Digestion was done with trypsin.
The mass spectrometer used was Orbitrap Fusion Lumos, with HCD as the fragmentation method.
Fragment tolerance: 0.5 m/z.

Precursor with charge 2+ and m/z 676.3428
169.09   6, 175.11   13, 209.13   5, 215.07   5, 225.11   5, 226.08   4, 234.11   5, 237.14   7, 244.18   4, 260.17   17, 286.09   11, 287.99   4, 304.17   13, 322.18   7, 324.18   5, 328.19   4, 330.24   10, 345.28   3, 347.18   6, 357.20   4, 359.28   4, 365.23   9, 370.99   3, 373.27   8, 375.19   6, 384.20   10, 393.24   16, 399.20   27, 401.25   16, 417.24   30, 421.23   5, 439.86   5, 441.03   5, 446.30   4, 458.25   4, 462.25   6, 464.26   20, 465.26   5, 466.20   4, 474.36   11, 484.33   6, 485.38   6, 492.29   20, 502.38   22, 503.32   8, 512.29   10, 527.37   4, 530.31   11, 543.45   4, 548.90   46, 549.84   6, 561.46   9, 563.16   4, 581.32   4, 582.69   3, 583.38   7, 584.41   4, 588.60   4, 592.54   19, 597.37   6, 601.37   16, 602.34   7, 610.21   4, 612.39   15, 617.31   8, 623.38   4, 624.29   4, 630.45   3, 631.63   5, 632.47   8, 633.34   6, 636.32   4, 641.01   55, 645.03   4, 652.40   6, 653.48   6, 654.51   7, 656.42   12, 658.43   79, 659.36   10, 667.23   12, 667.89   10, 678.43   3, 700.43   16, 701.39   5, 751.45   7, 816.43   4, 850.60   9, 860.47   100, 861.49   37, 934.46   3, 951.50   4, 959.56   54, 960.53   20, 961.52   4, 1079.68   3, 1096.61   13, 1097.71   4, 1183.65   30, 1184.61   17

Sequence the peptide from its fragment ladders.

The precursor ion at m/z 676.3428 carries charge 2+, so its neutral mass is 1350.671 Da.

From the C-terminus, the y series, with water plus one proton (19.018) as its origin:
y1 175.11: +156.09 = R
y2 304.17: +129.06 = E
y3 401.25: +97.08 = P
y4 502.38: +101.13 = T
y5 601.37: +98.99 = V
y6 700.43: +99.06 = V
y7 860.47: +160.04 = C(+57.02)
y8 959.56: +99.09 = V
y9 1096.61: +137.05 = H
y10 1183.65: +87.04 = S
Last y -> MH+ (whole peptide): 168.03 = a gap consistent with A + P

Here is the b series, read from the N-terminus and starting from a proton (1.007):
b2 169.09: +168.08 = a gap consistent with A + P
b4 393.24: +224.15 = a gap consistent with H + S
b5 492.29: +99.05 = V
b6 652.40: +160.11 = C(+57.02)
b7 751.45: +99.05 = V
b8 850.60: +99.15 = V
b9 951.50: +100.90 = T
From the final b ion to the full peptide (MH+, water subtracted): 382.17 = a gap, not read here

Putting the steps together: [168.08 Da]SHVC(+57.02)VVTPER. This is not a full sequence.

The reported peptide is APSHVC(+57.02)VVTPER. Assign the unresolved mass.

Gap 168.08 -> AP (168.090)
Calculated mass 1350.671 Da; observed 1350.671 Da.

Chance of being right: 99%
Interpreted peaks:
169.09,b2
175.11,y1
286.09,y2-H2O
304.17,y2
365.23,a4
375.19,b4-H2O
384.20,y3-NH3
393.24,b4
401.25,y3
464.26,a5
474.36,b5-H2O
484.33,y4-H2O
492.29,b5
502.38,y4
503.32,y4 isotope
548.90,y9++
592.54,y10++
601.37,y5
602.34,y5 isotope
641.01,y11++
652.40,b6
667.23,precursor-H2O++
700.43,y6
701.39,y6 isotope
751.45,b7
850.60,b8
860.47,y7
861.49,y7 isotope
951.50,b9
959.56,y8
960.53,y8 isotope
1096.61,y9
1097.71,y9 isotope
1183.65,y10
1184.61,y10 isotope